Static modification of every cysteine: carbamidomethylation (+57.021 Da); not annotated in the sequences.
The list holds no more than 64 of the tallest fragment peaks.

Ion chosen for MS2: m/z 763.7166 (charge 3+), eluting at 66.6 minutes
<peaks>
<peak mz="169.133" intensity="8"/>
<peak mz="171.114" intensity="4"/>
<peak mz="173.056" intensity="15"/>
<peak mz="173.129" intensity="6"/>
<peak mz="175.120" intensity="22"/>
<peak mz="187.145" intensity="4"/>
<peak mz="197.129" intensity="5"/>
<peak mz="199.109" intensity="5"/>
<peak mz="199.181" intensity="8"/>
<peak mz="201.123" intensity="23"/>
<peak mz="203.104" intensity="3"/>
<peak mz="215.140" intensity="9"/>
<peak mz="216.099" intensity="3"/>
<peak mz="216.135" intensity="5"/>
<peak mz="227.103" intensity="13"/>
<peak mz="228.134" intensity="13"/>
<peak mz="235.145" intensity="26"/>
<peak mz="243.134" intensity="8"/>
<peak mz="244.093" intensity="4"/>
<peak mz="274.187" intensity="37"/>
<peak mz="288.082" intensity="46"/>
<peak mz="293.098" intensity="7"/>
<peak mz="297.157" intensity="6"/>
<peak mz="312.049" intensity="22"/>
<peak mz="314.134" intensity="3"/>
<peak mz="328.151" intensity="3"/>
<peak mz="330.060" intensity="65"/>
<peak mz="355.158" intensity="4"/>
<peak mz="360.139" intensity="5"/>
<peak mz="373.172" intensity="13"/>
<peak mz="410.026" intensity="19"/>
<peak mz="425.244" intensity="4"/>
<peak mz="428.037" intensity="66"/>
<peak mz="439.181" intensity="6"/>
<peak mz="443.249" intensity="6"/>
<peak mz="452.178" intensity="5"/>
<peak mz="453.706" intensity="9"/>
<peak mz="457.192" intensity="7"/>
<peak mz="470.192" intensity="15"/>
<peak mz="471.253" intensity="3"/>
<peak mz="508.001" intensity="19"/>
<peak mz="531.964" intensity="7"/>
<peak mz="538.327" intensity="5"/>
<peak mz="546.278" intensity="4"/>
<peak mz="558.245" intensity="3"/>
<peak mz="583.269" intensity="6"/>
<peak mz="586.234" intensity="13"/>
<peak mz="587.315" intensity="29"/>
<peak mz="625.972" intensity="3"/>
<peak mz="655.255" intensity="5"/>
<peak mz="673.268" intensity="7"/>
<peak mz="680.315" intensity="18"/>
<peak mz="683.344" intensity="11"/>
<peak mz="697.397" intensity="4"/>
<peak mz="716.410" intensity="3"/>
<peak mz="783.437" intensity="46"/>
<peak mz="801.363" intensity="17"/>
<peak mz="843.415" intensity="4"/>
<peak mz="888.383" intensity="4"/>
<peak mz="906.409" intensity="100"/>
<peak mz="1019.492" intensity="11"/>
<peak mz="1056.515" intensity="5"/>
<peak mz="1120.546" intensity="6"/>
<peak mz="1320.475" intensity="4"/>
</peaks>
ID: DGDISILELNVTLPETEESKS (0.90)
Modifications: none | Calculated monoisotopic mass: 2288.1271 Da | Intensity explained: 34% | Bonds covered: 7 of 20
Peak labels: 680.315: y6 | 906.409: y8 | 453.706: y8++ | 1019.492: y9 | 1120.546: y10 | 173.056: b2 | 288.082: b3 | 843.415: b8 | 216.135: y2-H2O | 888.383: y8-H2O | 470.192: b5-H2O | 583.269: b6-H2O | 328.151: int. PET | 360.139: int. ETE | 373.172: int. GDIS | 443.249: int. SILE | 457.192: int. PETE | 586.234: int. PETEE | 673.268: int. PETEES

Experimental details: Peptides were generated by digestion with trypsin.